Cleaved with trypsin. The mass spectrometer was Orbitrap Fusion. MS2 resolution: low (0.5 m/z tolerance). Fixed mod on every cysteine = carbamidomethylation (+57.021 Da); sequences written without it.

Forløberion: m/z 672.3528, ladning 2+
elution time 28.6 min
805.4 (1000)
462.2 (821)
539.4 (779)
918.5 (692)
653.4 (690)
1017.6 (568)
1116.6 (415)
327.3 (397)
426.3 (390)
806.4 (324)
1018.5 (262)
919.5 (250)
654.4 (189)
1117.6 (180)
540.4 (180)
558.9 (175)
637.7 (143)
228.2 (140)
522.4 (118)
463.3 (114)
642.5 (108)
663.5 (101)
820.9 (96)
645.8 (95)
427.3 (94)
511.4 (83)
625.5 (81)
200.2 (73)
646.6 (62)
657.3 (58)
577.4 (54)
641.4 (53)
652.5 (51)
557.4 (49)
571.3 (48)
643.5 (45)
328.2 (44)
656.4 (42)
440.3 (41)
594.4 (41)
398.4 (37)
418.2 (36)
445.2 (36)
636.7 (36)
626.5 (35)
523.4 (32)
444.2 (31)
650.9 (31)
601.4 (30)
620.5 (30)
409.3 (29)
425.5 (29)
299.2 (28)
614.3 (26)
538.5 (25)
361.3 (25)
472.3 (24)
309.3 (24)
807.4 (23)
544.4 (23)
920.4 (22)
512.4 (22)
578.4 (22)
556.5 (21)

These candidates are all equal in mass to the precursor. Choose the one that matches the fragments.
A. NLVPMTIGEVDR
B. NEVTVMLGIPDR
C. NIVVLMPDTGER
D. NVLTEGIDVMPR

Candidate C.

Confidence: very strong
Assignments: 200.2 [a2+], 228.2 [b2+], 299.2 [a3+], 309.3 [b3-H2O+], 327.3 [b3+], 361.3 [y3+], 398.4 [a4+], 409.3 [b4-NH3+], 426.3 [b4+], 427.3 [b4+ isotope], 444.2 [y4-H2O+], 445.2 [y4-NH3+], 462.2 [y4+], 463.3 [y4+ isotope], 511.4 [a5+], 522.4 [b5-NH3+], 523.4 [b5-NH3+ isotope], 539.4 [b5+], 540.4 [b5+ isotope], 558.9 [y10++], 577.4 [y5+], 578.4 [y5+ isotope], 642.5 [a6+], 652.5 [b6-H2O+], 653.4 [b6-NH3+], 654.4 [b6-NH3+ isotope], 656.4 [y6-H2O+], 657.3 [y6-NH3+], 663.5 [p-H2O++], 805.4 [y7+], 806.4 [y7+ isotope], 918.5 [y8+], 919.5 [y8+ isotope], 1017.6 [y9+], 1018.5 [y9+ isotope], 1116.6 [y10+], 1117.6 [y10+ isotope]